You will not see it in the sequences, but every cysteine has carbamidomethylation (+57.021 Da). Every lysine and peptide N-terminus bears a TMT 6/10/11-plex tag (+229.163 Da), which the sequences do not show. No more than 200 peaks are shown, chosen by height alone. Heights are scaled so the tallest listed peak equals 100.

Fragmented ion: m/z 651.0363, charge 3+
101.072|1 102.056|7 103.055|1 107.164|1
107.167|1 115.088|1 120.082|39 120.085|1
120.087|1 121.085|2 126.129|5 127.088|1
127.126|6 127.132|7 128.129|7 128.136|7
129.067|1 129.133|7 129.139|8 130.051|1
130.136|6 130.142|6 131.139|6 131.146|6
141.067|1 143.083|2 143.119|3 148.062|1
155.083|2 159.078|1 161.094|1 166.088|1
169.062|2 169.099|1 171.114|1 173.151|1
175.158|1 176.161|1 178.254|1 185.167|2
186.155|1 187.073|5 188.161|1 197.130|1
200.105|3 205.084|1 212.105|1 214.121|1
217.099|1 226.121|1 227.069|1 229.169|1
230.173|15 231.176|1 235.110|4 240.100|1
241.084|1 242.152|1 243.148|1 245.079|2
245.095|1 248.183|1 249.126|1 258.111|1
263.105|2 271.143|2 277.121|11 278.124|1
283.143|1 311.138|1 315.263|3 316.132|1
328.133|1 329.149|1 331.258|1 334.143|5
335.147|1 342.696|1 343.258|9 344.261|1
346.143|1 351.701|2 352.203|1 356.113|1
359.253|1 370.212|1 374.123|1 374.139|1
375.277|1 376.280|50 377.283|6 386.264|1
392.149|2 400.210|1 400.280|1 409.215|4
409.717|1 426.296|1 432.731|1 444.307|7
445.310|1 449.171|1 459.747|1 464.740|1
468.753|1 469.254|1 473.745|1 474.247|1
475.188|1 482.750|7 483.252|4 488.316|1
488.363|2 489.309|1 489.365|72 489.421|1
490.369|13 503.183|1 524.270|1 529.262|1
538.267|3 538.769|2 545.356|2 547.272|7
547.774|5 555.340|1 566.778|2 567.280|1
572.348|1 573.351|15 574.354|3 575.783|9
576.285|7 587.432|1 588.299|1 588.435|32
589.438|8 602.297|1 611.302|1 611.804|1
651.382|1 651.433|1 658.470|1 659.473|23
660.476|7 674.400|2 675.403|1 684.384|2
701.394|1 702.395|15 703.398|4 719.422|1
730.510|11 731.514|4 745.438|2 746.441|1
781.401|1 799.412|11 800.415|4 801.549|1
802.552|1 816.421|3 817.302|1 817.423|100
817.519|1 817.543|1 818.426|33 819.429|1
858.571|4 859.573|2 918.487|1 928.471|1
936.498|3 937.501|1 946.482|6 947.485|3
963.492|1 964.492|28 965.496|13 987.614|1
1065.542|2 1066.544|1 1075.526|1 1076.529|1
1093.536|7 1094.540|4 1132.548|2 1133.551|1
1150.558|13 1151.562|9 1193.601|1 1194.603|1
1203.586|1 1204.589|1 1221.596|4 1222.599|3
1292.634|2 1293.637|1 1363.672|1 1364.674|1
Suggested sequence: ITEEDFEGAAAVIK
Estimated confidence: secure, 99%
Calculated monoisotopic mass: 1950.0716 Da
Mass error: +7.9 ppm
Share of listed intensity explained: 87%
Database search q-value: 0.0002
Source protein: Glutamate synthase (NADPH), homotetrameric (Dhaf_3501, B8FQ58)
Protein positions: 66-79
Stretches of unproven order: none
Annotation:
101.072 → internal-GA-CO
102.056 → immonium E
115.088 → internal-AA-CO
120.082 → immonium F
121.085 → immonium F iso1
126.129 → reporter
127.126 → reporter
127.132 → reporter
128.129 → reporter
128.136 → reporter
129.067 → internal-GA
129.133 → reporter
129.139 → reporter
130.136 → reporter
130.142 → reporter
131.139 → reporter
131.146 → reporter
143.083 → internal-AA
143.119 → internal-AV-CO
159.078 → internal-EG-CO
169.062 → internal-EG-H2O
171.114 → internal-AV
187.073 → internal-EG
200.105 → internal-GAA
214.121 → internal-AAA
227.069 → internal-ED-H2O
230.173 → whole tag
231.176 → whole tag iso1
235.110 → internal-DF-CO
240.100 → internal-EGA-H2O
242.152 → internal-AAV
245.079 → internal-ED
249.126 → internal-FE-CO
258.111 → internal-EGA
263.105 → internal-DF
271.143 → internal-GAAA
277.121 → internal-FE
278.124 → internal-FE iso1
315.263 → a1
316.132 → internal-FEG-H2O
329.149 → internal-EGAA
334.143 → internal-FEG
335.147 → internal-FEG iso1
343.258 → b1
344.261 → b1 iso1
356.113 → internal-EED-H2O
359.253 → y1-NH3
374.123 → internal-EED
374.139 → internal-EDF-H2O
376.280 → y1
377.283 → y1 iso1
392.149 → internal-EDF
426.296 → b2-H2O
444.307 → b2
445.310 → b2 iso1
449.171 → internal-DFEG
489.365 → y2
490.369 → y2 iso1
545.356 → a3
555.340 → b3-H2O
573.351 → b3
574.354 → b3 iso1
588.435 → y3
589.438 → y3 iso1
659.473 → y4
660.476 → y4 iso1
674.400 → a4
675.403 → a4 iso1
684.384 → b4-H2O
702.395 → b4
703.398 → b4 iso1
730.510 → y5
731.514 → y5 iso1
799.412 → b5-H2O
800.415 → b5-H2O iso1
801.549 → y6
802.552 → y6 iso1
817.423 → b5
818.426 → b5 iso1
819.429 → b5 iso2
858.571 → y7
859.573 → y7 iso1
936.498 → a6
937.501 → a6 iso1
946.482 → b6-H2O
947.485 → b6-H2O iso1
964.492 → b6
965.496 → b6 iso1
987.614 → y8
1065.542 → a7
1066.544 → a7 iso1
1075.526 → b7-H2O
1076.529 → b7-H2O iso1
1093.536 → b7
1094.540 → b7 iso1
1132.548 → b8-H2O
1133.551 → b8-H2O iso1
1150.558 → b8
1151.562 → b8 iso1
1193.601 → a9
1194.603 → a9 iso1
1203.586 → b9-H2O
1204.589 → b9-H2O iso1
1221.596 → b9
1222.599 → b9 iso1
1292.634 → b10
1293.637 → b10 iso1
1363.672 → b11
1364.674 → b11 iso1

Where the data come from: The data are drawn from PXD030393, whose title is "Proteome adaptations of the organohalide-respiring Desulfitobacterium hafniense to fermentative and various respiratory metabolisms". The biological material was derived from Desulfitobacterium hafniense DCB-2. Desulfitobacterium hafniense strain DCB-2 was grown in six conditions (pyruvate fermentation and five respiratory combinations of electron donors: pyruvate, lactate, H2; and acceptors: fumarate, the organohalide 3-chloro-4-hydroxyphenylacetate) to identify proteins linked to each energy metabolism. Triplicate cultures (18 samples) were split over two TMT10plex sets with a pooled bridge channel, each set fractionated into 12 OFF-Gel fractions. The sample: strain: DCB-2; material: cells; extract: OFF-Gel peptide fraction; fraction: 01. Proteins were proteolysed with trypsin. Instrument: Orbitrap Fusion Lumos, HCD.